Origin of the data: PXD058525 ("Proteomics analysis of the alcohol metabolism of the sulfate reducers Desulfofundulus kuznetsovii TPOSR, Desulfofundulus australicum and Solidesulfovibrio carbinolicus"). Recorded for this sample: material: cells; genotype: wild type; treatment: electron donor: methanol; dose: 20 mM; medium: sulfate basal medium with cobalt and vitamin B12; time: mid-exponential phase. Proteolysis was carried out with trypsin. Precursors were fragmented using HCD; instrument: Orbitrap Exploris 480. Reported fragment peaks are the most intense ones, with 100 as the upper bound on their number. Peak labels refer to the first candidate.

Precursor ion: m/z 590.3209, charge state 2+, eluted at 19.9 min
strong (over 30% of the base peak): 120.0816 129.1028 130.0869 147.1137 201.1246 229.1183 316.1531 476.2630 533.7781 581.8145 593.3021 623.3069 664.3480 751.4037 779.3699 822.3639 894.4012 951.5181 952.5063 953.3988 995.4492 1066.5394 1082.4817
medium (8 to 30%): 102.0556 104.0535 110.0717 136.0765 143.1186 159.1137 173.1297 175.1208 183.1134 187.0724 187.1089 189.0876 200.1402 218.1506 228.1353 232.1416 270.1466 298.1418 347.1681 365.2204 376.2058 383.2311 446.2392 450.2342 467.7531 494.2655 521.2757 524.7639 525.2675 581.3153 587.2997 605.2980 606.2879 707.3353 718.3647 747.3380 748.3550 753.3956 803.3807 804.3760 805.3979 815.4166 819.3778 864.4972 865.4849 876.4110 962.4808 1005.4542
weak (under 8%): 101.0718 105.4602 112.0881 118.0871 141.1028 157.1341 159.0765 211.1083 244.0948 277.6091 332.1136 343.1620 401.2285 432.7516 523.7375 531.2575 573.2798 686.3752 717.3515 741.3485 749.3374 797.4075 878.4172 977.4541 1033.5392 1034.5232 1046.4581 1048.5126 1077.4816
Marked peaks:
102.0556 → imm. E
120.0816 → imm. F
129.1028 → y1-H2O
130.0869 → y1-NH3
147.1137 → y1
200.1402 → y2-H2O
201.1246 → a2
211.1083 → b2-H2O
218.1506 → y2
229.1183 → b2
298.1418 → b3-H2O
316.1531 → b3
365.2204 → y3
376.2058 → y6^2
432.7516 → y7^2
467.7531 → y8-NH3^2
476.2630 → y8^2
494.2655 → y4
524.7639 → y9-H2O^2
525.2675 → y9-NH3^2
533.7781 → y9^2
581.3153 → precursor-H2O^2
581.8145 → precursor-NH3^2
605.2980 → y5-H2O
606.2879 → y5-NH3
623.3069 → y5
686.3752 → b6
751.4037 → y6
797.4075 → b7-H2O
815.4166 → b7
864.4972 → y7
951.5181 → y8
962.4808 → b8
1033.5392 → b9
1066.5394 → y9
Possible peptides:
- LDSLKEEFAK - 0.99
Modifications: none
Formula: C53H86N12O18
Theoretical neutral mass: 1178.6183 Da
Intensity explained: 55%
Bonds covered: 9 of 9
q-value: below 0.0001
Protein: Mechanosensitive ion channel protein (C3Y92_12630, A0A4P6HLZ3)
Position in protein: 230-239
Measured neutral mass: 1178.627 Da
Order not shown by the fragments: none
Probably mixed in: VSTDDAFVDGR (2+), giving y1 175.1208, b2 187.1089, y2 232.1416, y3 347.1681, y4 446.2392, y6 664.3480, y7 779.3699, y8 894.4012, y9 995.4492, y10 1082.4817